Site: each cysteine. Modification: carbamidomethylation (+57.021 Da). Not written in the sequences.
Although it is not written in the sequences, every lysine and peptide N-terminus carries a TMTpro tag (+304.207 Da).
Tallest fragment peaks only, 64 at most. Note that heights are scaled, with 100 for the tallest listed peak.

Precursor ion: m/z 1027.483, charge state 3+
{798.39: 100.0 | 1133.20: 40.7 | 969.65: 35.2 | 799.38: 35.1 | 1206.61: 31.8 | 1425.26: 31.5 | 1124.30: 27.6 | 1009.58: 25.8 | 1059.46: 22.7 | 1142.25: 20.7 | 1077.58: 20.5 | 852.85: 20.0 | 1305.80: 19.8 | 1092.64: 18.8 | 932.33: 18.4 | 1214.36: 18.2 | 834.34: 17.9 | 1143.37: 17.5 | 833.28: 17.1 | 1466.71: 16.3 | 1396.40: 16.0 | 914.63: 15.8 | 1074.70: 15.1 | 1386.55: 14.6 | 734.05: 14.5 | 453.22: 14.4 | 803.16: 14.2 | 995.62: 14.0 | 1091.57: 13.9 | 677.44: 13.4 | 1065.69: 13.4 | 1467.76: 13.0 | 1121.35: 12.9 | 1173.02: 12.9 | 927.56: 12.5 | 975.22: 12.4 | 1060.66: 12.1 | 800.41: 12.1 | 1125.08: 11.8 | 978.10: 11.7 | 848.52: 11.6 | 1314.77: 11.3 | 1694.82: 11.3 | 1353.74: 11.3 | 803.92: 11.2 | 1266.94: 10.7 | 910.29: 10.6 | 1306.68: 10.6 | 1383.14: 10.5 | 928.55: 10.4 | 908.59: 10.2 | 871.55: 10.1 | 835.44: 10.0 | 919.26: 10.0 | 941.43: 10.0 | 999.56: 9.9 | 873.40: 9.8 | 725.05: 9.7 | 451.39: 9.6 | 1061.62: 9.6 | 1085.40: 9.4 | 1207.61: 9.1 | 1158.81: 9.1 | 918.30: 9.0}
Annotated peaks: y3+ 453.22, y6+ 798.39, y11+ 1386.55, b6+ 871.55, b8+ 1059.46, b9+ 1206.61, b10+ 1353.74, b11+ 1466.71, b13+ 1694.82, b15++ 969.65, b17++ 1077.58, b18++ 1142.25, b21++ 1314.77, b22++ 1396.40, b18-H2O++ 1133.20, y6+ isotope 799.38, b8+ isotope 1060.66, b9+ isotope 1207.61, b11+ isotope 1467.76
Rank 1: FGSSSTSTFFLDINEDTEPTFYDR
Posterior probability: 0.99
Modified residues: only the fixed ones
Molecular formula: C132[13C]7H199N29[15N]2O48
Matched intensity: 42%
Bond coverage: 11 of 23
Species: Homo sapiens
Residues the ladder does not order: F1-T6, S7-T8, D12-I13, N14-E15, D16-T17, P19-F21, D23-R24

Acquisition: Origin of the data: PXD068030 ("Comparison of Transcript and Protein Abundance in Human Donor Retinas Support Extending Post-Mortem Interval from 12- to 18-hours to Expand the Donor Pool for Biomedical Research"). Sampled organism(s): Homo sapiens. The sample: material: retina (macular punch inferior to fovea); mixed in multiplex: post-mortem interval 12 h and 18 h, 7 donors; fraction: high pH fraction 26% acetonitrile. The proteins underwent trypsin digestion. Acquisition details: instrument Orbitrap Eclipse, fragmentation CID. Low-resolution MS/MS; allow 0.5 m/z on fragment masses.